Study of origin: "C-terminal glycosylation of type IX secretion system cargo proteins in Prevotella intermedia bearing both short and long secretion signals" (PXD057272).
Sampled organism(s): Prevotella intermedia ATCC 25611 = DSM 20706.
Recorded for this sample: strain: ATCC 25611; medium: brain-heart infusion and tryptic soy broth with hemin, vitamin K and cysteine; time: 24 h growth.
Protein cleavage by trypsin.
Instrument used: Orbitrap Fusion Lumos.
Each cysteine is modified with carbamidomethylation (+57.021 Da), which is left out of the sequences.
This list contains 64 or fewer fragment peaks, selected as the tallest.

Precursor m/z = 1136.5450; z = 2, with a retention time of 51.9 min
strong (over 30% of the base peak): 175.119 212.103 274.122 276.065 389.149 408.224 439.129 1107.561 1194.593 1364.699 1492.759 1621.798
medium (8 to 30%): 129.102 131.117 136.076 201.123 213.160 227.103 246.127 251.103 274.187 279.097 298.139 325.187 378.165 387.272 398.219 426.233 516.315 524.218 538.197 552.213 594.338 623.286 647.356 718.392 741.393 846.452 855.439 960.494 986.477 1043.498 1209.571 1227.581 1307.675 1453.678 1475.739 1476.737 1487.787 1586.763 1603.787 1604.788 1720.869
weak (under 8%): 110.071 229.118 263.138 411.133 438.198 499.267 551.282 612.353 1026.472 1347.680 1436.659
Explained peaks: 136.076 is immonium Y, 175.119 is y1, 201.123 is int(LS), 213.160 is int(LV), 229.118 is int(VE), 246.127 is a2, 251.103 is int(DY-28), 263.138 is int(YV), 274.122 is b2, 274.187 is y2, 276.065 is int(CD), 279.097 is int(DY), 378.165 is int(DYV), 387.272 is y3, 389.149 is b3, 439.129 is int(CDY), 516.315 is y4, 524.218 is a4, 538.197 is int(CDYV), 552.213 is b4, 647.356 is y5, 718.392 is y6, 846.452 is y7, 960.494 is y8, 1107.561 is y9, 1194.593 is y10, 1307.675 is y11, 1347.680 is y12-17, 1364.699 is y12, 1475.739 is y13-17, 1476.737 is y13-17+i, 1492.759 is y13, 1603.787 is y14-18, 1604.788 is y14-17, 1621.798 is y14, 1720.869 is y15
Candidate peptides:
* LCDYVEQGLSFNQAMELVR 99%
Molecular formula: C98H154N26O32S2
Theoretical neutral mass: 2271.0664 Da